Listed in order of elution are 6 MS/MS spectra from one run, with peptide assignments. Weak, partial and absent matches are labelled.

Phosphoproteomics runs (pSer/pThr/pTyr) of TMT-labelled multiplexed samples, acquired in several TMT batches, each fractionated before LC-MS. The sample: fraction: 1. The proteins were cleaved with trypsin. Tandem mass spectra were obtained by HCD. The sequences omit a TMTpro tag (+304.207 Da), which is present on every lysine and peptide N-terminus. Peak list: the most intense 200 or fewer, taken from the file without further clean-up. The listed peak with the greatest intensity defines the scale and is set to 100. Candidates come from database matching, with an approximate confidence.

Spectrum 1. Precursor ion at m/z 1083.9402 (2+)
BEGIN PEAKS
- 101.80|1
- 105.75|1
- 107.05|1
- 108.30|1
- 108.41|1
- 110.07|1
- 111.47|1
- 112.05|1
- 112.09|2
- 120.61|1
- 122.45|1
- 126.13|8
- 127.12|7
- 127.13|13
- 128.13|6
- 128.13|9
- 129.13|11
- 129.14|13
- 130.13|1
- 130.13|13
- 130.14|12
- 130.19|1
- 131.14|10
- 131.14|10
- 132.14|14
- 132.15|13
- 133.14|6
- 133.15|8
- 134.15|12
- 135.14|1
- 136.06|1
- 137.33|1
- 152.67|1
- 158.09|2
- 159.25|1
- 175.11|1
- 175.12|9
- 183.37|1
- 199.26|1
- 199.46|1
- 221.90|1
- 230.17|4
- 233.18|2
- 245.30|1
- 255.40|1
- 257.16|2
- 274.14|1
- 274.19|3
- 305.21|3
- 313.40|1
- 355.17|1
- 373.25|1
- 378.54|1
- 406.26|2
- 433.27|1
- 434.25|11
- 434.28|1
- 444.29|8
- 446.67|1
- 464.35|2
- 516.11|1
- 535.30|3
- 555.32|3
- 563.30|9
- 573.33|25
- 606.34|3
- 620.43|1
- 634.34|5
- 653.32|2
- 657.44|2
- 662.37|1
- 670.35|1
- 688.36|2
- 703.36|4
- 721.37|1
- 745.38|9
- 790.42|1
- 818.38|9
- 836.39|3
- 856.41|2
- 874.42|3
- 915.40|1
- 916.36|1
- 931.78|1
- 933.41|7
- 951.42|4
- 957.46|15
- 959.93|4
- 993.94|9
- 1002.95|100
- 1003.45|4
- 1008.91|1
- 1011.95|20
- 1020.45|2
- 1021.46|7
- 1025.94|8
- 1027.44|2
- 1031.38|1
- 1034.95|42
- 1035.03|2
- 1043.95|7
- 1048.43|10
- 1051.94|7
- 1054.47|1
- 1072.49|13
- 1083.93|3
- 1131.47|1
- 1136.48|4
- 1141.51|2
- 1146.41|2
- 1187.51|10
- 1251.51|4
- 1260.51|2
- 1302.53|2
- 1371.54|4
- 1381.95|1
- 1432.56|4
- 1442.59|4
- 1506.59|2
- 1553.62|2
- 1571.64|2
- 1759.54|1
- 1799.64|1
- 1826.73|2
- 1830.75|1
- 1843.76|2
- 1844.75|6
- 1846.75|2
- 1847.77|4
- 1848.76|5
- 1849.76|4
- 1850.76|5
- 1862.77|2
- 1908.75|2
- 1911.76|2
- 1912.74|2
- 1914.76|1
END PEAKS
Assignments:
112.09 → imm R-17
126.13 → tag reporter
127.12 → tag reporter
127.13 → tag reporter
128.13 → tag reporter
128.13 → tag reporter
129.13 → tag reporter
129.14 → tag reporter
130.13 → tag reporter
130.13 → tag reporter
130.14 → tag reporter
131.14 → tag reporter
131.14 → tag reporter
132.14 → tag reporter
132.15 → tag reporter
133.14 → tag reporter
133.15 → tag reporter
134.15 → tag reporter
158.09 → y1-17
175.12 → y1
257.16 → y2-17
274.19 → y2
305.21 → cleaved tag
373.25 → y3
406.26 → a1
434.25 → b1
444.29 → y4
535.30 → a2
555.32 → y5-18
563.30 → b2
573.33 → y5
606.34 → a3
634.34 → b3
670.35 → y6-18
688.36 → y6
703.36 → b4-98
745.38 → y7
818.38 → b5-98
856.41 → y8-18
874.42 → y8
916.36 → b5
933.41 → b6-98
957.46 → y9-64
1021.46 → y9
1031.38 → b6
1034.95 → precursor-98^2
1048.43 → b7-98
1051.94 → precursor-64^2
1072.49 → y10-64
1083.93 → precursor^2
1136.48 → y10
1146.41 → b7
1187.51 → y11-64
1251.51 → y11
1302.53 → y12-64
1506.59 → y14-98
Best candidate: EEAS[Phospho]DDDM[Oxidation]EGDEAVVR, highly likely, 90%
Monoisotopic mass: 2165.8632 Da

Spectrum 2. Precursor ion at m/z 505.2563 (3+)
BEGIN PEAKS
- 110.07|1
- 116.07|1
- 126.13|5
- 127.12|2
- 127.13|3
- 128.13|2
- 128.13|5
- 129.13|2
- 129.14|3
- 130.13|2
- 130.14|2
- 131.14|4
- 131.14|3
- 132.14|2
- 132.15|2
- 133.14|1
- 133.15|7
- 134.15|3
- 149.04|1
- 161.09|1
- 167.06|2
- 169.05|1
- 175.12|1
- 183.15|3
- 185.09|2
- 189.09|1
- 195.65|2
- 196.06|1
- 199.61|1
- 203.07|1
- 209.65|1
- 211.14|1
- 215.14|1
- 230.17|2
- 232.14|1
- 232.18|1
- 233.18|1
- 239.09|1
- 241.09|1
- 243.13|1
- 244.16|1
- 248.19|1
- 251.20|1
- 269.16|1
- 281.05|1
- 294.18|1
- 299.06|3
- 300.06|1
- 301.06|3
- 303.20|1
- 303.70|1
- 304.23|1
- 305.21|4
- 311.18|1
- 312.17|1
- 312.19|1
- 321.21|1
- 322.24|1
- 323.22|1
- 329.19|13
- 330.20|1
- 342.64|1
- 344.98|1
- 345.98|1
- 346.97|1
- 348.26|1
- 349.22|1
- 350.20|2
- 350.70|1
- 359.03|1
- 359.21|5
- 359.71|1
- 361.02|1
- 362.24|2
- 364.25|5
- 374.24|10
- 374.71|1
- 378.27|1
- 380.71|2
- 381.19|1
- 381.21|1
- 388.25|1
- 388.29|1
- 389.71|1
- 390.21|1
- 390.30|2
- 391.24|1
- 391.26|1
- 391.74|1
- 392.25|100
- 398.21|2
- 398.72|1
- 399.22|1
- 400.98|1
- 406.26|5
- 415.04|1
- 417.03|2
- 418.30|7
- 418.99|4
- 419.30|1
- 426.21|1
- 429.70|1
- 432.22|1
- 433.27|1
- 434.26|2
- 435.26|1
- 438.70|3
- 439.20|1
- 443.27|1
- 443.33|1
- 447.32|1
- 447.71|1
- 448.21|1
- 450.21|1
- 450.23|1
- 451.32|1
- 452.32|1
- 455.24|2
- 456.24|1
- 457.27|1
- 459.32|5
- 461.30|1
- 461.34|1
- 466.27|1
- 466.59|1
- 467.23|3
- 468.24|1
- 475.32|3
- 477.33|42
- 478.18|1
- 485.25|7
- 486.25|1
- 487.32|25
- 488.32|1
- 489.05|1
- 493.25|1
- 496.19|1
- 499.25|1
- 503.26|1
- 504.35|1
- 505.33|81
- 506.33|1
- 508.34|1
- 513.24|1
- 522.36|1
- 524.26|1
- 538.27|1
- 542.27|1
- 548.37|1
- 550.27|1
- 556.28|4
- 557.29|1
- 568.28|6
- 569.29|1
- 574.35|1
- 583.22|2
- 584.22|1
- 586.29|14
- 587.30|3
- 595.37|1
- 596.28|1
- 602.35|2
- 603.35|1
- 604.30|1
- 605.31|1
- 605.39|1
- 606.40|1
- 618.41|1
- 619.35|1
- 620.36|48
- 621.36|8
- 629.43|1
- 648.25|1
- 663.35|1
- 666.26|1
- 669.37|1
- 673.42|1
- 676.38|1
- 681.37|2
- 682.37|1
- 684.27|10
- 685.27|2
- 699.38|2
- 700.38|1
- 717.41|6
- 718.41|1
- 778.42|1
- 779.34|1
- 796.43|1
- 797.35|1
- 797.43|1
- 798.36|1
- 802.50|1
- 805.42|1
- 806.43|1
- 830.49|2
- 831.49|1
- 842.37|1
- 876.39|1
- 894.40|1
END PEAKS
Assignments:
126.13 → tag reporter
127.12 → tag reporter
127.13 → tag reporter
128.13 → tag reporter
128.13 → tag reporter
129.13 → tag reporter
129.14 → tag reporter
130.13 → tag reporter
130.14 → tag reporter
131.14 → tag reporter
131.14 → tag reporter
132.14 → tag reporter
132.15 → tag reporter
133.14 → tag reporter
133.15 → tag reporter
134.15 → tag reporter
161.09 → int. TS-28
175.12 → y1
183.15 → int. PL-28
189.09 → int. TS
199.61 → y4-98^2
203.07 → int. SD
211.14 → int. PL
215.14 → int. LT
232.14 → y2
243.13 → y5-98^2
294.18 → int. PLT-18
305.21 → cleaved tag
311.18 → y3-18
312.17 → y3-17
312.19 → int. PLT
329.19 → y3
330.20 → y3 M+1
342.64 → y6^2
390.30 → a1
398.21 → y4-98
399.22 → y4-98 M+1
418.30 → b1
419.30 → b1 M+1
438.70 → y8-18^2
439.20 → y8-18^2 M+1
447.71 → y8^2
448.21 → y8^2 M+1
477.33 → a2
478.18 → y4-18
485.25 → y5-98
486.25 → y5-98 M+1
487.32 → b2-18
488.32 → b2-18 M+1
496.19 → y4
499.25 → precursor-18^3
583.22 → y5
584.22 → y5 M+1
586.29 → y6-98
587.30 → y6-98 M+1
602.35 → b3-18
603.35 → b3-18 M+1
620.36 → b3
621.36 → b3 M+1
666.26 → y6-18
684.27 → y6
685.27 → y6 M+1
699.38 → y7-98
700.38 → y7-98 M+1
717.41 → b4
718.41 → b4 M+1
779.34 → y7-18
796.43 → y8-98
797.35 → y7
797.43 → y8-98 M+1
798.36 → y7 M+1
802.50 → a5
830.49 → b5
831.49 → b5 M+1
876.39 → y8-18
894.40 → y8
Best candidate: ISDPLTSS[Phospho]PGR, almost certain, 98%
Monoisotopic mass: 1512.7510 Da

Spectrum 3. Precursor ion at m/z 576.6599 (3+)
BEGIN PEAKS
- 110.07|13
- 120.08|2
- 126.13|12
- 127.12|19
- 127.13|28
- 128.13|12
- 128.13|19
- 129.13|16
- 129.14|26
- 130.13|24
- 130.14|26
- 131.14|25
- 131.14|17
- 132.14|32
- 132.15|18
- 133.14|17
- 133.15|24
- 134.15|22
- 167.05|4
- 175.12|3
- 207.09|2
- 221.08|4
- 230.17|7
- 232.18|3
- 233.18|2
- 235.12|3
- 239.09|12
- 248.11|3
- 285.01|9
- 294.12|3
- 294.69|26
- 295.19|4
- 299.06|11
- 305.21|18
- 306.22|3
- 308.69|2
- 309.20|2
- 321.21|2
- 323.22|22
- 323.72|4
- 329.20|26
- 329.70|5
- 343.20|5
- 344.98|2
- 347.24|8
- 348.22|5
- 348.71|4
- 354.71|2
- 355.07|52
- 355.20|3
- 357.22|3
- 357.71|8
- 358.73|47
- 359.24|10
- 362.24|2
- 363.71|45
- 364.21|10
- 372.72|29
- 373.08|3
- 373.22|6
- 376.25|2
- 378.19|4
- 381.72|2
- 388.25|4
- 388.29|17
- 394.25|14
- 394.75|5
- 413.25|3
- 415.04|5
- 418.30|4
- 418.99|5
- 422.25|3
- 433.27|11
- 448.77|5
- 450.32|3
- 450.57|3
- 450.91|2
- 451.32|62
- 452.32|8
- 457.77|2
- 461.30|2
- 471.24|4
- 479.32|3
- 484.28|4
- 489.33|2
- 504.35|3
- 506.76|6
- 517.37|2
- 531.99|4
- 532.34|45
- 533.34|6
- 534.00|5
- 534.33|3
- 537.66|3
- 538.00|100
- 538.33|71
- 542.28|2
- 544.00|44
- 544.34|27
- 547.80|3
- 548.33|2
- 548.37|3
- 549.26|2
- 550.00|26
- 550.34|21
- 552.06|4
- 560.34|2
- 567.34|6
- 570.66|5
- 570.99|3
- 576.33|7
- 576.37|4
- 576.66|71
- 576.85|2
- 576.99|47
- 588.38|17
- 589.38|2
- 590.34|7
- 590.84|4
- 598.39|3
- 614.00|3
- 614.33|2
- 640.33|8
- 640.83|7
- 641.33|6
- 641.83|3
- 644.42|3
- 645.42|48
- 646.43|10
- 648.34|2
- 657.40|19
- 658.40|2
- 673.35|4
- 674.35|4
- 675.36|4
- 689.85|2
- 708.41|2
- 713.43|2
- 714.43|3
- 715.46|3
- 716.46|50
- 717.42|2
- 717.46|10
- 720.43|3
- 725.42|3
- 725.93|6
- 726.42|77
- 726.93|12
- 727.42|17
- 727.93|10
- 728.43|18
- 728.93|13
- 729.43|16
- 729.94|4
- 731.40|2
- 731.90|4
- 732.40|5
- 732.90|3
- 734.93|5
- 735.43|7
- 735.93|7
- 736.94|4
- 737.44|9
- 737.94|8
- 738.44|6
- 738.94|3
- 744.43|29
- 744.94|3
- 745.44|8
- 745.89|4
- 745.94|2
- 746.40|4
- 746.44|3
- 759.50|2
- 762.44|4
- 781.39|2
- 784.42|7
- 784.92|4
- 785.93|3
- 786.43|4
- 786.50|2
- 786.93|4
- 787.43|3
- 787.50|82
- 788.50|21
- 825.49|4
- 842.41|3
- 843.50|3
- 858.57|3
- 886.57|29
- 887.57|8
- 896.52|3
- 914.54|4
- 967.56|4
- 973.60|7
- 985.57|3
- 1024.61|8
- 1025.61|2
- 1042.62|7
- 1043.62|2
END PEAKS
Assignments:
110.07 → imm H
126.13 → tag reporter
127.12 → tag reporter
127.13 → tag reporter
128.13 → tag reporter
128.13 → tag reporter
129.13 → tag reporter
129.14 → tag reporter
130.13 → tag reporter
130.14 → tag reporter
131.14 → tag reporter
131.14 → tag reporter
132.14 → tag reporter
132.15 → tag reporter
133.14 → tag reporter
133.15 → tag reporter
134.15 → tag reporter
294.69 → y2^2
295.19 → y2^2 M+1
305.21 → cleaved tag
306.22 → cleaved tag M+1
329.20 → y3-98^2
329.70 → y3-98^2 M+1
362.24 → b1
372.72 → y4-98^2
373.22 → y4-98^2 M+1
378.19 → y3^2
422.25 → y5-98^2
433.27 → b2
451.32 → y1
452.32 → y1 M+1
457.77 → y6-98^2
471.24 → y5^2
504.35 → a3
506.76 → y6^2
532.34 → b3
533.34 → b3 M+1
542.28 → y7^2
544.00 → precursor-98^3
544.34 → precursor-98^3 M+1
570.66 → precursor-18^3
570.99 → precursor-18^3 M+1
576.66 → precursor^3
576.99 → precursor^3 M+1
588.38 → y2
589.38 → y2 M+1
590.34 → b10-98^2
590.84 → b10-98^2 M+1
645.42 → b4
646.43 → b4 M+1
657.40 → y3-98
658.40 → y3-98 M+1
716.46 → b5
717.46 → b5 M+1
744.43 → y4-98
745.44 → y4-98 M+1
759.50 → a6
787.50 → b6
788.50 → b6 M+1
842.41 → y4
843.50 → y5-98
858.57 → a7
886.57 → b7
887.57 → b7 M+1
914.54 → y6-98
973.60 → b8
985.57 → y7-98
1042.62 → b9-98
1043.62 → b9-98 M+1
Best candidate: GAVLAAVSS[Phospho]HK, almost certain, 99%
Monoisotopic mass: 1726.9628 Da

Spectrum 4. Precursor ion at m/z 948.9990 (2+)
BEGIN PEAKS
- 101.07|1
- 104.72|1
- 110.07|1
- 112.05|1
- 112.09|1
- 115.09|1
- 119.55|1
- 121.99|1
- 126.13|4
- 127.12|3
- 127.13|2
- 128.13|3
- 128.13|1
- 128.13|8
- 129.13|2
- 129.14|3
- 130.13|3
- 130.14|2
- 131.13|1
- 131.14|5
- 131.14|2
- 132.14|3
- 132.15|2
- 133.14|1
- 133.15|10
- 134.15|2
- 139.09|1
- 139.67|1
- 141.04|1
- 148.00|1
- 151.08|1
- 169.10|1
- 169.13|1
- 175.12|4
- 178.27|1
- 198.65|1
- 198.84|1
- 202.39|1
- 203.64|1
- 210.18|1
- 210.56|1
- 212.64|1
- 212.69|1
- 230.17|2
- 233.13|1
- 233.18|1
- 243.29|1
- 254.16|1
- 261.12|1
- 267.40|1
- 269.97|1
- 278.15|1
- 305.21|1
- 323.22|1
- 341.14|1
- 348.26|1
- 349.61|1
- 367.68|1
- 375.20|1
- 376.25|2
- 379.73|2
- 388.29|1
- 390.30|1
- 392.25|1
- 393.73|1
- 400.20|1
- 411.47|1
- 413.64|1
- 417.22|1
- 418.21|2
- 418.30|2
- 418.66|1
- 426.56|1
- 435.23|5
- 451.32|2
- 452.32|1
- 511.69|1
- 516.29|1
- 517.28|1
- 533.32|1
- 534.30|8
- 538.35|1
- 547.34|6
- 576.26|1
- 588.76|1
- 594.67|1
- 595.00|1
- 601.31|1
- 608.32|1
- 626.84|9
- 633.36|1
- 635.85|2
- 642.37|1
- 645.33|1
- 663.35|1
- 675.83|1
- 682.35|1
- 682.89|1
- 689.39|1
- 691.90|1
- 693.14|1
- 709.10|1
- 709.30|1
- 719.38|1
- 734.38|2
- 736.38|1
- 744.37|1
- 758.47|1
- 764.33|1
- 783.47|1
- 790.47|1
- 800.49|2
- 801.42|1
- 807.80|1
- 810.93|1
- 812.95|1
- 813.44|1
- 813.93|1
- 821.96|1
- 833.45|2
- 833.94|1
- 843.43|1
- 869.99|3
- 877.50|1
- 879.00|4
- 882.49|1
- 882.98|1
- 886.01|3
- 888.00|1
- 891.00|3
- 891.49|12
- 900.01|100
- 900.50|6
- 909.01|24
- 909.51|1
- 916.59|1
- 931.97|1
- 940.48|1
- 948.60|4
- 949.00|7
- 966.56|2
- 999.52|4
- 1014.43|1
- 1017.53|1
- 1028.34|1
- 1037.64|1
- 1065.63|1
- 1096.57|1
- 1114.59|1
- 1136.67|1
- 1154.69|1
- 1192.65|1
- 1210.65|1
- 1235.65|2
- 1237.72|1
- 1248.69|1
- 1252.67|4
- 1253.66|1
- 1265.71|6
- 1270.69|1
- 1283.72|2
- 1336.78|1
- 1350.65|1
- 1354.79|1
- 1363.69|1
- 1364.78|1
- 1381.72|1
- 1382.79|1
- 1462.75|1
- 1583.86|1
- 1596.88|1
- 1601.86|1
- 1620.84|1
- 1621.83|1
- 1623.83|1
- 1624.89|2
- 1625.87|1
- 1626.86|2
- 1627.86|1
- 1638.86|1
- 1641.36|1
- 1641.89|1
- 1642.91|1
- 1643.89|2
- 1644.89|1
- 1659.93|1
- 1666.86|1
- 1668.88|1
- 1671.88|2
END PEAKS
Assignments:
112.09 → imm R-17
126.13 → tag reporter
127.12 → tag reporter
127.13 → tag reporter
128.13 → tag reporter
128.13 → tag reporter
128.13 → tag reporter
129.13 → tag reporter
129.14 → tag reporter
130.13 → tag reporter
130.14 → tag reporter
131.13 → tag reporter
131.14 → tag reporter
131.14 → tag reporter
132.14 → tag reporter
132.15 → tag reporter
133.14 → tag reporter
133.15 → tag reporter
134.15 → tag reporter
175.12 → y1
233.13 → int. PY-28
254.16 → int. PR
261.12 → int. PY
305.21 → cleaved tag
390.30 → a1
417.22 → y7^2
418.21 → y3-17
418.30 → b1
435.23 → y3
516.29 → y4-18
517.28 → y4-17
533.32 → b7-98^2
534.30 → y4
547.34 → b2
626.84 → y11-98^2
633.36 → b9-98^2
645.33 → y5-18
663.35 → y5
675.83 → y11^2
682.35 → b9^2
682.89 → b10-98^2
734.38 → y6
783.47 → b4-17
800.49 → b4
812.95 → b12-98^2
833.45 → y7
900.01 → precursor-98^2
900.50 → precursor-98^2 M+1
940.48 → precursor-17^2
949.00 → precursor^2
966.56 → b6-98
999.52 → y9-98
1065.63 → b7-98
1136.67 → b8-98
1252.67 → y11-98
1265.71 → b9-98
1350.65 → y11
1363.69 → b9
1364.78 → b10-98
1381.72 → y12-98
1462.75 → b10
1624.89 → b12-98
Best candidate: LEPRPS[Phospho]VAEVPYR, almost certain, 98%
Monoisotopic mass: 1895.9831 Da

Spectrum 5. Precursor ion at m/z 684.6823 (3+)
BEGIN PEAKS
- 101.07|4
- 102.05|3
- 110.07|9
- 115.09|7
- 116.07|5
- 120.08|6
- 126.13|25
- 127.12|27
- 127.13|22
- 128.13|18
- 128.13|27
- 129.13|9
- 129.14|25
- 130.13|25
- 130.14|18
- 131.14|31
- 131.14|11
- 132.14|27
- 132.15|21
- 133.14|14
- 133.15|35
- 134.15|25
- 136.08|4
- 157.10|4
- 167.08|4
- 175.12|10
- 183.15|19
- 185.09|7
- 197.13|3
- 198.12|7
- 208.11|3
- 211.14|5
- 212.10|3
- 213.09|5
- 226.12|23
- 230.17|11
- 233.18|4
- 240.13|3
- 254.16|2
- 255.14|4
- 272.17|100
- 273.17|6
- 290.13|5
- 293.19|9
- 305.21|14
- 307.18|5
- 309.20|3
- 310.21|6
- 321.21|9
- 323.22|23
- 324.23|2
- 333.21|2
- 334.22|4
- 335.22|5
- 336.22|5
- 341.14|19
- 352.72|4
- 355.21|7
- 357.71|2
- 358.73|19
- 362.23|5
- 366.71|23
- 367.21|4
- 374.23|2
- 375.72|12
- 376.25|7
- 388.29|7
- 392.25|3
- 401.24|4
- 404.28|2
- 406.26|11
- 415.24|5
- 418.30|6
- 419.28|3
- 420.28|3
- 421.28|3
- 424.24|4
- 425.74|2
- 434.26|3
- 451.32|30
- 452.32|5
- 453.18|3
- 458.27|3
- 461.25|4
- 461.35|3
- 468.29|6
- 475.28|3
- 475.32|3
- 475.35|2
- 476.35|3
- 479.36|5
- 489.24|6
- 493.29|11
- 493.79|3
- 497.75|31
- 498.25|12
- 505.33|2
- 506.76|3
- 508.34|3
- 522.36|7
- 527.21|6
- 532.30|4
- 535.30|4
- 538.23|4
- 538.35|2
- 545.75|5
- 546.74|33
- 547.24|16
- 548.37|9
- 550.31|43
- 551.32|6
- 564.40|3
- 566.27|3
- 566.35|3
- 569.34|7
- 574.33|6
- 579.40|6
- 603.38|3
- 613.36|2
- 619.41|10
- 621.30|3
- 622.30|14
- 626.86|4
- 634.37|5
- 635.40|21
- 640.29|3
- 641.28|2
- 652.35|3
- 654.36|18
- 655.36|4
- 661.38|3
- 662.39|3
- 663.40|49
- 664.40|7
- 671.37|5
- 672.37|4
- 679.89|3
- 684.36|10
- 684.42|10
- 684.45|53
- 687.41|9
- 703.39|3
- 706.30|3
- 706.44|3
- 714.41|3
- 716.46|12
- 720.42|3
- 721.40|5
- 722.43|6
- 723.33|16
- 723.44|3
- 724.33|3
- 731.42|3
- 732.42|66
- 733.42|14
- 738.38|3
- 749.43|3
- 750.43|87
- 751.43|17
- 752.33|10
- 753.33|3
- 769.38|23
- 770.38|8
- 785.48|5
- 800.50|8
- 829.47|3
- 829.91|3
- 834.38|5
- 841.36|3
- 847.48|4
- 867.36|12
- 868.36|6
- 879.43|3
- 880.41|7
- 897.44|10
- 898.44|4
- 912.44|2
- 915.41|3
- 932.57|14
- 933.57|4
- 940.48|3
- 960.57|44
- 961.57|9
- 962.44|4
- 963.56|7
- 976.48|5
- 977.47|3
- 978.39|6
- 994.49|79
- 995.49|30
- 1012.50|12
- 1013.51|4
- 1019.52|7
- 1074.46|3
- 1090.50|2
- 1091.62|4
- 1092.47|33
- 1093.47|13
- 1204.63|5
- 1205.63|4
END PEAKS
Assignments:
101.07 → imm Q
102.05 → imm E
126.13 → tag reporter
127.12 → tag reporter
127.13 → tag reporter
128.13 → tag reporter
128.13 → tag reporter
129.13 → tag reporter
129.14 → tag reporter
130.13 → tag reporter
130.14 → tag reporter
131.14 → tag reporter
131.14 → tag reporter
132.14 → tag reporter
132.15 → tag reporter
133.14 → tag reporter
133.15 → tag reporter
134.15 → tag reporter
157.10 → int. SP-28
167.08 → int. SP-18
175.12 → y1
183.15 → int. PL-28
185.09 → int. SP
198.12 → int. PQ-28
211.14 → int. PL
226.12 → int. PQ
254.16 → y2-18
255.14 → y2-17
272.17 → y2
273.17 → y2 M+1
305.21 → cleaved tag
341.14 → int. PQD
355.21 → y3-98
406.26 → b1
453.18 → y3
468.29 → y4-98
475.28 → b2-18
493.29 → b2
497.75 → y9-98^2
498.25 → y9-98^2 M+1
527.21 → int. PQDGE
532.30 → b3-18
538.23 → y9-17^2
546.74 → y9^2
547.24 → y9^2 M+1
550.31 → b3
551.32 → b3 M+1
566.27 → y4
635.40 → a4
640.29 → int. PQDGEL
654.36 → y6-98
655.36 → y6-98 M+1
663.40 → b4
664.40 → b4 M+1
722.43 → a5
723.44 → a5 M+1
732.42 → b5-18
733.42 → b5-18 M+1
750.43 → b5
751.43 → b5 M+1
752.33 → y6
753.33 → y6 M+1
769.38 → y7-98
770.38 → y7-98 M+1
829.47 → b6-18
847.48 → b6
867.36 → y7
868.36 → y7 M+1
897.44 → y8-98
898.44 → y8-98 M+1
932.57 → a7
933.57 → a7 M+1
960.57 → b7
961.57 → b7 M+1
978.39 → y8-17
994.49 → y9-98
995.49 → y9-98 M+1
1074.46 → y9-18
1092.47 → y9
1093.47 → y9 M+1
1204.63 → y11-98
1205.63 → y11-98 M+1
Best candidate: TSGISPLPQDGELT[Phospho]PR, almost certain, 99%
Monoisotopic mass: 2051.0261 Da

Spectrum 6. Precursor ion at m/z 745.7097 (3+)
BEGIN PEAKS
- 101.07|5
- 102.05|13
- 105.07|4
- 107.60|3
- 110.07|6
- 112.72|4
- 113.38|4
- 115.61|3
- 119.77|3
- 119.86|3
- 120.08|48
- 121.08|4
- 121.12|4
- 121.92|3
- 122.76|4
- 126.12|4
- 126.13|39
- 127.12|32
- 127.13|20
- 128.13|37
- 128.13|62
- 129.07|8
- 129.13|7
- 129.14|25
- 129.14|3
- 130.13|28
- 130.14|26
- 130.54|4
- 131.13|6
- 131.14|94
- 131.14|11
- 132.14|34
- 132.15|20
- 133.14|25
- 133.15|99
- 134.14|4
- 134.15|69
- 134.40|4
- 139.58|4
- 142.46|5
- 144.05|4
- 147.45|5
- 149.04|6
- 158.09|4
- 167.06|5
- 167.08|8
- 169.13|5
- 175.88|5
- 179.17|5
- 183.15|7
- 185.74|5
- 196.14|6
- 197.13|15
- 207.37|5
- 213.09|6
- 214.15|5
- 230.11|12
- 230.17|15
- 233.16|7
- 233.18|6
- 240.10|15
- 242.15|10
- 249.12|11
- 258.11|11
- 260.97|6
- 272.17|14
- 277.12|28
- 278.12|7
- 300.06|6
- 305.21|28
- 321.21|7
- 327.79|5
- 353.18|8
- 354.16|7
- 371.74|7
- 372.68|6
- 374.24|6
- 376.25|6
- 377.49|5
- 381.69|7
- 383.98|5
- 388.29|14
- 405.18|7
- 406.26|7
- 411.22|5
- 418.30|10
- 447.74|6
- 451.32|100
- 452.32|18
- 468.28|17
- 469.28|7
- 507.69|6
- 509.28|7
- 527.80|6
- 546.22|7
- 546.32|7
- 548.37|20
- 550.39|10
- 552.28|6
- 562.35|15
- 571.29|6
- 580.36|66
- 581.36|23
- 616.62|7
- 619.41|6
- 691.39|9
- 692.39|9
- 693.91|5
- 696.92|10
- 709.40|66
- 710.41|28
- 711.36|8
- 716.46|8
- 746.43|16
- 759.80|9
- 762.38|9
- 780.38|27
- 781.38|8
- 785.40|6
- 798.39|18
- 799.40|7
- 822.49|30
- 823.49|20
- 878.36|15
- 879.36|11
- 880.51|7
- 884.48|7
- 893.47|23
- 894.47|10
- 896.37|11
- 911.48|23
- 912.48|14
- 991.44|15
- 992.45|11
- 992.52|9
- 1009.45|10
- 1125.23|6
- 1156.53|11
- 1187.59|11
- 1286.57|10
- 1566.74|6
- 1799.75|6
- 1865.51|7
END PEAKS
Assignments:
101.07 → imm Q
102.05 → imm E
120.08 → imm F
121.08 → imm F M+1
126.12 → tag reporter
126.13 → tag reporter
127.12 → tag reporter
127.13 → tag reporter
128.13 → tag reporter
128.13 → tag reporter
129.13 → tag reporter
129.14 → tag reporter
129.14 → tag reporter
130.13 → tag reporter
130.14 → tag reporter
131.13 → tag reporter
131.14 → tag reporter
131.14 → tag reporter
132.14 → tag reporter
132.15 → tag reporter
133.14 → tag reporter
133.15 → tag reporter
134.14 → tag reporter
134.15 → tag reporter
214.15 → int. QL-28
230.11 → int. EQ-28
240.10 → int. EQ-18
242.15 → int. QL
249.12 → int. FE-28
258.11 → int. EQ
277.12 → int. FE
278.12 → int. FE M+1
305.21 → cleaved tag
405.18 → int. FEQ
451.32 → y1
452.32 → y1 M+1
468.28 → b1
469.28 → b1 M+1
562.35 → y2-18
580.36 → y2
581.36 → y2 M+1
691.39 → y3-18
709.40 → y3
710.41 → y3 M+1
711.36 → b4-98
798.39 → b5-98
799.40 → b5-98 M+1
822.49 → y4
823.49 → y4 M+1
878.36 → b5-18
879.36 → b5-18 M+1
896.37 → b5
911.48 → b6-98
912.48 → b6-98 M+1
991.44 → b6-18
992.45 → b6-18 M+1
1009.45 → b6
1156.53 → b7
1187.59 → b8-98
Best candidate: YSS[Phospho]SSLFEQLEEK, about even, 55%; YS[Phospho]SSSLFEQLEEK, less likely, 30%; YSSS[Phospho]SLFEQLEEK, less likely, 10%
Positional isomers that this scan does not fully resolve.